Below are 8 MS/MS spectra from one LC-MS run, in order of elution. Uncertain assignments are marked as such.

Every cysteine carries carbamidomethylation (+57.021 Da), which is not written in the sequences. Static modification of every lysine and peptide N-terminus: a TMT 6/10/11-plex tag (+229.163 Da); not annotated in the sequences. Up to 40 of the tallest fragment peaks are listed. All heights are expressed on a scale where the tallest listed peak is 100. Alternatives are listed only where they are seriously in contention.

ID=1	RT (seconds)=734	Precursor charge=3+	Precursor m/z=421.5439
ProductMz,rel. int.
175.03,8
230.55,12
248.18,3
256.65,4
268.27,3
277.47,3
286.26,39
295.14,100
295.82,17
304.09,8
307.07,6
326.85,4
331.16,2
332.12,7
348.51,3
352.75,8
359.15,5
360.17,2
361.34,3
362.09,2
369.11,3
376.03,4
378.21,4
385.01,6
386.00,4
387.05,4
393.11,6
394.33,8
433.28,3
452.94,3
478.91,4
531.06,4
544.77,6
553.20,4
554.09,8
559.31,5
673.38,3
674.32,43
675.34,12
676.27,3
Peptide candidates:
1) EAEDERER: 95%
Precursor error: -0.2 ppm; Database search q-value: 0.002; Source protein: Uncharacterized protein (PECAL_2P29620, A0A8J2WXI3); Organism: Pelagomonas calceolata; Measured neutral mass: 1261.610 Da
Annotated peaks:
y1	175.03
y3^2	230.55
y4-H2O^2	286.26
y4^2	295.14
y2	304.09
a1	331.16
y5^2	352.75
b1	359.15
b7^2	544.77
b3	559.31
b4	674.32
b4 iso1	675.34

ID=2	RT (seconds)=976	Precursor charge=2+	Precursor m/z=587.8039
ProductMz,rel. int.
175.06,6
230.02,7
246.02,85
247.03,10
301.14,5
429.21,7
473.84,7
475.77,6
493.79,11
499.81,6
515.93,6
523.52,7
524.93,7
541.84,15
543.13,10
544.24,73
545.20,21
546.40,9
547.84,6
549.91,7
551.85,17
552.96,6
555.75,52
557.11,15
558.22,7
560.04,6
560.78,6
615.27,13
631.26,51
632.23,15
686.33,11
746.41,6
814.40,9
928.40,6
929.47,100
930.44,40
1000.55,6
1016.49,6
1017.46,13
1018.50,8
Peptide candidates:
1) AQDAAQDAR: 98%
Precursor error: -0.7 ppm; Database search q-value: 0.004; Source protein: Structural maintenance of chromosomes protein 5 (PECAL_4P07740, A0A8J2SM90); Organism: Pelagomonas calceolata; Measured neutral mass: 1173.593 Da
Annotated peaks:
y1	175.06
y2	246.02
b1	301.14
b2	429.21
y5-NH3	543.13
b3	544.24
b3 iso1	545.20
b4	615.27
y6	631.26
y6 iso1	632.23
b5	686.33
y7	746.41
b6	814.40
b7	929.47
b7 iso1	930.44
b8	1000.55

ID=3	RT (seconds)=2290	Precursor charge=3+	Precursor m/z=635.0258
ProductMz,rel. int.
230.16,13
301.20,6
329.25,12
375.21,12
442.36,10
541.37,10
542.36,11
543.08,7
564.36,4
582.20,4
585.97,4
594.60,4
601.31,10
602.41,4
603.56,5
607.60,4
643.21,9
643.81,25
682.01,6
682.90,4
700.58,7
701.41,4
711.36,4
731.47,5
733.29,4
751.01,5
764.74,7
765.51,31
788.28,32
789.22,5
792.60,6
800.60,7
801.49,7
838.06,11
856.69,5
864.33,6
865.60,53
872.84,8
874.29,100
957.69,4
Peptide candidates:
1) VLVANKSDNEAER: 98%
Precursor error: -1.1 ppm; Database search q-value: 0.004; Measured neutral mass: 1902.056 Da
Annotated peaks:
a1	301.20
b1	329.25
y3	375.21
b2	442.36
b3	541.37
b6^2	542.36
b7^2	585.97
y5-NH3	601.31
y5-NH3 iso1	602.41
b8^2	643.81
y10^2	682.01
b9^2	700.58
y11^2	731.47
y6	733.29
y12^2	788.28
b11^2	800.60

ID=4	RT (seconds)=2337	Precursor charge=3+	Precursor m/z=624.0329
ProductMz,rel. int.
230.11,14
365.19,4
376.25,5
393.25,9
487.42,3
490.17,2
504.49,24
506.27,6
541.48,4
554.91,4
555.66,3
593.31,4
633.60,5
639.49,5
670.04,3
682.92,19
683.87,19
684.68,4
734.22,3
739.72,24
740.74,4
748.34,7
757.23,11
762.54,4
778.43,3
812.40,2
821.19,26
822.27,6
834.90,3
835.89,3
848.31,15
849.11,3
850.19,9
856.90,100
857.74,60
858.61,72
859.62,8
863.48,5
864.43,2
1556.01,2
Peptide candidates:
1) YLSGKTEEQK: 99%
Precursor error: -2.5 ppm; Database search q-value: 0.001; Measured neutral mass: 1869.077 Da
Annotated peaks:
a1	365.19
y1	376.25
b1	393.25
b5^2 or y2	504.49
b2	506.27
b6^2	554.91
b3	593.31
y7^2	639.49
y8^2	682.92
y9^2	739.72
y4	762.54
y5	863.48
y5 iso1	864.43

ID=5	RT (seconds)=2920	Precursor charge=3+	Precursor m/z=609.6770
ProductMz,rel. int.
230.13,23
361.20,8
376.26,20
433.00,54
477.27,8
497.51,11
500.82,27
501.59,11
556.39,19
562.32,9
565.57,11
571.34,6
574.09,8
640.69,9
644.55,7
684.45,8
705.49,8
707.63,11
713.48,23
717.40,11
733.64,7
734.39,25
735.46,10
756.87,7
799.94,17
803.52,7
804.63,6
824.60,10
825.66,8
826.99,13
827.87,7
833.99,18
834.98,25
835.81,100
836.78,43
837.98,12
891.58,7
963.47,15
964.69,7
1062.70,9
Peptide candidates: no reliable match
Measured neutral mass: 1826.009 Da

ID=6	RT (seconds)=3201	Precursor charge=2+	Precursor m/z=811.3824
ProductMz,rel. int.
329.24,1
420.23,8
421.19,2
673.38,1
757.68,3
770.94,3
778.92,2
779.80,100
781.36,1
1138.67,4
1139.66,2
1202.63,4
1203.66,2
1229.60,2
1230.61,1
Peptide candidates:
1) VTMM[Oxidation]TMFDGTSR: 20%
2) VTMMTM[Oxidation]FDGTSR: 20%
3) VTM[Oxidation]MTMFDGTSR: 20%
Measured neutral mass: 1620.750 Da
Annotated peaks (best match):
b1	329.24
y4	420.23
y4 iso1	421.19
b8	1202.63
b8 iso1	1203.66

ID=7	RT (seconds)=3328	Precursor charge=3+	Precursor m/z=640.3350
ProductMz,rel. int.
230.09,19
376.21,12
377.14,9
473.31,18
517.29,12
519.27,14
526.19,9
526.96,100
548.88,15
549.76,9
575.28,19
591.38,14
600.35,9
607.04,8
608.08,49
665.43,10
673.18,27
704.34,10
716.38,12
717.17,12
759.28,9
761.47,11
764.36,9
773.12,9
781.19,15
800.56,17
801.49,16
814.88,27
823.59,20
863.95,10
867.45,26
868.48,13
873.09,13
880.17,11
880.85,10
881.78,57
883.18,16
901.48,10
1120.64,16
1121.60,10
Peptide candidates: unidentified
Measured neutral mass: 1917.983 Da

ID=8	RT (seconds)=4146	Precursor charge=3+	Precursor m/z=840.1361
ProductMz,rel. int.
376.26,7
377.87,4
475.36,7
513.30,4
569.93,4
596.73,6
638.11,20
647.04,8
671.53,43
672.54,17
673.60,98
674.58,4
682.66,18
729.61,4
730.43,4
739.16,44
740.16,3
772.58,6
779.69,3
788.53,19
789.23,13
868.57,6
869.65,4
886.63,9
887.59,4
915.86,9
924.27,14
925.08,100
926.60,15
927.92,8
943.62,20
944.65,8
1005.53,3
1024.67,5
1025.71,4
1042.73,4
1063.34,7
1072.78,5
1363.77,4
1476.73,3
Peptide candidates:
1) GAGSGGLFEDATALVGNTPVVK: 90%
Precursor error: +0.8 ppm; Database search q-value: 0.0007; Source protein: Tryptophan synthase beta chain-like PALP domain-containing protein (PECAL_2P12200, A0A8J2WTY2); Organism: Pelagomonas calceolata; Measured neutral mass: 2517.386 Da
Annotated peaks:
y1	376.26
y2	475.36
b12-H2O^2	638.11
b12^2	647.04
y4	671.53
y4 iso1	672.54
b13-H2O^2	673.60
b13^2	682.66
b7	729.61
b14^2	739.16
y5	772.58
b15-H2O^2	779.69
b15^2	788.53
y6-H2O	868.57
y6	886.63
y6 iso1	887.59
b18^2	924.27
y7-NH3	926.60
y7	943.62
y7 iso1	944.65
b9	1005.53
y8-H2O	1024.67
y8	1042.73
b21-H2O^2	1063.34
b13	1363.77
b14	1476.73

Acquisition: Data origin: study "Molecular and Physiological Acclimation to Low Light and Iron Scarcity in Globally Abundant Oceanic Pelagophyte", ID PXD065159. Species sampled: Pelagomonas calceolata. The proteins underwent trypsin digestion. Spectra from LTQ Orbitrap Velos, fragmentation method CID. Expect fragment mass errors of up to 0.5 m/z.